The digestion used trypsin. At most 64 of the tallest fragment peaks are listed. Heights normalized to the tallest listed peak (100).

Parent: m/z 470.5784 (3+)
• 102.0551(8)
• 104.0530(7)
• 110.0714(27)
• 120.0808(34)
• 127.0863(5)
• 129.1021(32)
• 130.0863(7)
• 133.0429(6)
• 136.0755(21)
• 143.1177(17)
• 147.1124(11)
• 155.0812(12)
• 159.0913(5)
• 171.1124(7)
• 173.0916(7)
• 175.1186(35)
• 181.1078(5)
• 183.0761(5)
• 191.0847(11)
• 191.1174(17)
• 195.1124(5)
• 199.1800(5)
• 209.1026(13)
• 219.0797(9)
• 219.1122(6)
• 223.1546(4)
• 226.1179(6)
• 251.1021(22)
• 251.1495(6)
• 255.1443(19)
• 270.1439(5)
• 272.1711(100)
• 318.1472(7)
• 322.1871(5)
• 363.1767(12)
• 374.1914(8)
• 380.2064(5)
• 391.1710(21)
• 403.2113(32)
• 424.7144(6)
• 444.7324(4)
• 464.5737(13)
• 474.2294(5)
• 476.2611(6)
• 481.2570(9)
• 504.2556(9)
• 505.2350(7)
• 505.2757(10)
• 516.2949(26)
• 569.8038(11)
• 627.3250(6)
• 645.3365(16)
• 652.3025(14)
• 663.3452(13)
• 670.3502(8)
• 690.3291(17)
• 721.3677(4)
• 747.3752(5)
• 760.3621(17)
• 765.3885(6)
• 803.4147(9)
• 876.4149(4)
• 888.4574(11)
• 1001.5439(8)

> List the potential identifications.
EAAHLKDELMPR - 99%

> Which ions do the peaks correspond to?
102.0551,a1+
104.0530,M immonium
110.0714,H immonium
173.0916,a2+
175.1186,y1+
181.1078,int AH-CO
183.0761,b2-H2O+
209.1026,int AH
223.1546,int HL-CO
251.1495,int HL
255.1443,y2-NH3+
272.1711,y2+
322.1871,int AHL
374.1914,b7-H2O++
380.2064,y9+++
391.1710,b4-H2O+
403.2113,y3+
444.7324,y7++
464.5737,precursor-H2O+++
504.2556,b9++
516.2949,y4+
569.8038,y9++
627.3250,y5-H2O+
645.3365,y5+
747.3752,b7-H2O+
760.3621,y6+
765.3885,b7+
876.4149,b8-H2O+
888.4574,y7+
1001.5439,y8+